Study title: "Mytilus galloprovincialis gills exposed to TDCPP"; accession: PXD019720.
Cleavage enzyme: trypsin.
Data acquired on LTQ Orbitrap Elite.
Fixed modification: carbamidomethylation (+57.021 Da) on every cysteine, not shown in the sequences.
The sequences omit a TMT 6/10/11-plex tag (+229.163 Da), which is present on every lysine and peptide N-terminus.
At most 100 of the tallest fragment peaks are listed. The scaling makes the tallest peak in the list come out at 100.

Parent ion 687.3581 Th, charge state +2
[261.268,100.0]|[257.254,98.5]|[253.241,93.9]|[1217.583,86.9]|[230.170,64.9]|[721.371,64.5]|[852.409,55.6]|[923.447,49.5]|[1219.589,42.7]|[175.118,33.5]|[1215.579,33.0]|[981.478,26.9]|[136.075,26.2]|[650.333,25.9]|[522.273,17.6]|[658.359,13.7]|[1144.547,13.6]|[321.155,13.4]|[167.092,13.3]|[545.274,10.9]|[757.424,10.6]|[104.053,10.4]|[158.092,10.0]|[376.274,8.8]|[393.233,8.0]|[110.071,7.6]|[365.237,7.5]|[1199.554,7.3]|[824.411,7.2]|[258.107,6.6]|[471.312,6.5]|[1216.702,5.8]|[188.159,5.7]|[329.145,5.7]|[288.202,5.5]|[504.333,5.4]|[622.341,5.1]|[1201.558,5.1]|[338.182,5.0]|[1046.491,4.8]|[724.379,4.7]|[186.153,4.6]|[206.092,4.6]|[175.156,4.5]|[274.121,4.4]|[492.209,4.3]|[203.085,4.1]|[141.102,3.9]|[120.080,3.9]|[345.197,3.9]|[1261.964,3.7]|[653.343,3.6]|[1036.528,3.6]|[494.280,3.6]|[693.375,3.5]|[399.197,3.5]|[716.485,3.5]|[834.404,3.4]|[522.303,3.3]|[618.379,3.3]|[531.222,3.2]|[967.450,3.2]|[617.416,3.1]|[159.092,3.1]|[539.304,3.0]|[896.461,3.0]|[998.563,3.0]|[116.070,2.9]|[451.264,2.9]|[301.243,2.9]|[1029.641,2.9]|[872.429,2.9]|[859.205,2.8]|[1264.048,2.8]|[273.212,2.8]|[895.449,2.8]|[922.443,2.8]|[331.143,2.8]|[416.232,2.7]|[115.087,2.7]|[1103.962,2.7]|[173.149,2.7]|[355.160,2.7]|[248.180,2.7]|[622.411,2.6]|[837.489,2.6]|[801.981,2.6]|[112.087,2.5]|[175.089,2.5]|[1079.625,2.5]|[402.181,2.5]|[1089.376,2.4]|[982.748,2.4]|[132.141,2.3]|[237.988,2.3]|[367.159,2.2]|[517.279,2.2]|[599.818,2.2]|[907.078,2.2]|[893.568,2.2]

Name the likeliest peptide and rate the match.
YEQAMAIYR
How sure: very high

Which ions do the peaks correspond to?
y1 +R: 175.12
y2 +Y: 338.18
y3 +I: 451.26
y4 +A: 522.30
y5 +M: 653.34
y6 +A: 724.38
y8 +EQ: 981.48
b1 +Y: 393.23
b2 +E: 522.27
b3 +Q: 650.33
b4 +A: 721.37
b5 +M: 852.41
b6 +A: 923.45
b7 +I: 1036.53
y1-NH3: 158.09
y2-NH3: 321.16
b5-H2O: 834.40
a1: 365.24
a2: 494.28
a3: 622.34
a4: 693.38
a5: 824.41
a6: 895.45
int. AMA: 274.12
int. EQA: 329.15
int. QAM: 331.14
int. QAMA: 402.18
M immonium: 104.05
R-NH3 immonium: 112.09
Y immonium: 136.08
whole tag: 230.17